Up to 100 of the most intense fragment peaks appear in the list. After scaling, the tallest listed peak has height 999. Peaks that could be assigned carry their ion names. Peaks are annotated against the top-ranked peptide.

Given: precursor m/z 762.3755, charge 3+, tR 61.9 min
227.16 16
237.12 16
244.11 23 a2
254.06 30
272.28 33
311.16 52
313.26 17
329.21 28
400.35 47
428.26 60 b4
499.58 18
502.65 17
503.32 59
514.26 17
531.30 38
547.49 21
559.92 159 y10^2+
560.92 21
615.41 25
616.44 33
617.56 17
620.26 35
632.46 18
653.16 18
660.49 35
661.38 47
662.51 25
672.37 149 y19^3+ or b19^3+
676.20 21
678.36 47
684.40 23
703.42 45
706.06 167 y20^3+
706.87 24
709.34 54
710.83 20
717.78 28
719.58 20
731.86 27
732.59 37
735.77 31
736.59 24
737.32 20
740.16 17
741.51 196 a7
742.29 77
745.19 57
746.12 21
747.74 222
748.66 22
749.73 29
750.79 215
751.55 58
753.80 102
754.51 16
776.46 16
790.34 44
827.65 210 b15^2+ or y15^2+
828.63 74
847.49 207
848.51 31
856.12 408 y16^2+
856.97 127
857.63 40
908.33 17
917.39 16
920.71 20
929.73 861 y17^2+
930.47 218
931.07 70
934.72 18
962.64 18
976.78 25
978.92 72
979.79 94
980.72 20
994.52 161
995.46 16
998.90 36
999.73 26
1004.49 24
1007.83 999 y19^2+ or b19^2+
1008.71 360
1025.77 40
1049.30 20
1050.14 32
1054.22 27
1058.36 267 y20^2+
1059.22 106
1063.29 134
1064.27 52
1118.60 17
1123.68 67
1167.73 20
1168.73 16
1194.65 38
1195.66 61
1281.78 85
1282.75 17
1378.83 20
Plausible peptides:
1. [Carbamidomethyl]-LTGVFGHPVSDRENSMTAGPR (prob. 0.85)
2. something else (prob. 0.15)
PTMs: carbamidomethylation on the N-terminus | Elemental formula: C96H153N31O32S | Precursor error: +1.2 ppm | Intensity explained: 44% | Bond coverage: 4 of 20 | Residues whose order the peaks leave open: T2-V4, G6-D11, R12-R21

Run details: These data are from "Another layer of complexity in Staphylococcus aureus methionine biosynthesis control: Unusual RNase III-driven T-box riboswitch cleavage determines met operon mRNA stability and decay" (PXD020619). Species of origin: Staphylococcus aureus subsp. aureus str. Newman. Conditions of this sample: strain: Newman; material: cells; medium: chemically defined medium without methionine; treatment: methionine addition after methionine deprivation; dose: 10 mM methionine; time: 60 min after methionine addition; method: Orbitrap Elite, label-free. The proteins had been digested by trypsin. Acquired with CID fragmentation. Fragments were measured at unit resolution, so match them within 0.5 m/z.